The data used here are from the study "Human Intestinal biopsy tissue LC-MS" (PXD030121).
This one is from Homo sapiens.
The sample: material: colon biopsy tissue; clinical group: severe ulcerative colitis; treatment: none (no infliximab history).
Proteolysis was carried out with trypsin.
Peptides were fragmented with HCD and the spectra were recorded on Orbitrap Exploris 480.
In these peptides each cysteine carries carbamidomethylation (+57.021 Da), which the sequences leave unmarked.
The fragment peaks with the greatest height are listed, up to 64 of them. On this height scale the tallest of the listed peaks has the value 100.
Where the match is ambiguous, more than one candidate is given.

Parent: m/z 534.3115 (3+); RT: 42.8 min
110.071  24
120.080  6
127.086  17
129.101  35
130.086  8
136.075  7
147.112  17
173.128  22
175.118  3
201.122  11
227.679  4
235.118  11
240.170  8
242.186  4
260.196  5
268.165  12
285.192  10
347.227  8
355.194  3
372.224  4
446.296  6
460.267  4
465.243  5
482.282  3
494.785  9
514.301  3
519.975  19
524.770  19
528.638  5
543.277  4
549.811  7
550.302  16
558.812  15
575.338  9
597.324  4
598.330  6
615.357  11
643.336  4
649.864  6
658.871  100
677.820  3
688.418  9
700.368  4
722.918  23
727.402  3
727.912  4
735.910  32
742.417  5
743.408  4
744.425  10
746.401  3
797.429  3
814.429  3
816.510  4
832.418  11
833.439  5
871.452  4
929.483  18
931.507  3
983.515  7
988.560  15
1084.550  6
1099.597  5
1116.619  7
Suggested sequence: LK[+43.0058]SLQGDKLEVSLK, probability 0.85
Chemical formula: C70H125N19O23 | Source protein: Transforming growth factor-beta-induced protein ig-h3 (TGFBI, Q15582) | Species: Homo sapiens | Precursor neutral mass: 1599.913 Da
Explained peaks: 147.112 is y1 | 260.196 is y2 | 347.227 is y3 | 446.296 is y4 | 575.338 is y5 | 688.418 is y6 | 816.510 is y7 | 988.560 is y9 | 494.785 is y9++ | 1116.619 is y10 | 558.812 is y10++ | 615.357 is y11++ | 658.871 is y12++ | 744.425 is y13++ | 285.192 is b2 | 372.224 is b3 | 727.912 is b13++ | 129.101 is y1-H2O | 130.086 is y1-NH3 | 242.186 is y2-H2O | 1099.597 is y10-NH3 | 549.811 is y10-H2O++ | 550.302 is y10-NH3++ | 649.864 is y12-H2O++ | 735.910 is y13-NH3++ | 268.165 is b2-NH3 | 355.194 is b3-NH3 | 528.638 is precursor-NH3+++ | 173.128 is int(SL-CO) | 201.122 is int(SL)